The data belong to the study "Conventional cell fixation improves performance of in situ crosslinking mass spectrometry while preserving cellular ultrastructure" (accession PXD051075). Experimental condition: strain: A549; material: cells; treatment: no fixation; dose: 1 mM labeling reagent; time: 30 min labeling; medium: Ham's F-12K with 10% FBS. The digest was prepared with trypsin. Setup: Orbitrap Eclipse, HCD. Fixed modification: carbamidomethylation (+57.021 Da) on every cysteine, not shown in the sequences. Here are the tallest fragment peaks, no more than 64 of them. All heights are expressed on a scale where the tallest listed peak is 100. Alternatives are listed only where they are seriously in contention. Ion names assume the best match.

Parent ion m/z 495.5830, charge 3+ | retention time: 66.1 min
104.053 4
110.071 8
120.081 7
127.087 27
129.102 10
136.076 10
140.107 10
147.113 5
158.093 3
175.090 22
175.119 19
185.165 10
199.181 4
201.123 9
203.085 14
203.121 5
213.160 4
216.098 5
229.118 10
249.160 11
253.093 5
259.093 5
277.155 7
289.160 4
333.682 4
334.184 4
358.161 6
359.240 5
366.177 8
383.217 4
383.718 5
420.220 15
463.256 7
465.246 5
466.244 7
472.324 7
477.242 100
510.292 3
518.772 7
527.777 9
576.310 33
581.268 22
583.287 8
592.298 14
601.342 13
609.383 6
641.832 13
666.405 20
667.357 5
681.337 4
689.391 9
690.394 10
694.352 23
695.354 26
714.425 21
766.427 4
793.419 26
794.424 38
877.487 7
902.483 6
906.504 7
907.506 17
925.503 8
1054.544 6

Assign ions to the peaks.
immonium M at 104.053, immonium H at 110.071, y1-NH3 at 158.093, a2 at 175.090, y1 at 175.119, b2 at 203.085, internal-VEE at 358.161, y2 at 359.240, y7++ at 463.256, y3 at 472.324, y8-H2O++ at 518.772, y8++ at 527.777, y9++ at 592.298, y4 at 609.383, y10++ at 641.832, y5 at 666.405, y7 at 925.503, y8 at 1054.544

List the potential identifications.
AMVEEMQGHLK(prop)R, good

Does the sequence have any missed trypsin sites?
Missed sites: 0.

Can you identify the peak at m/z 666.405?
m/z 666.405: y5, the last 5 residues (GHLKR), charge 1+.

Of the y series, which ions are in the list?
y1, y2, y3, y4, y5, y7, y8, y9 and y10.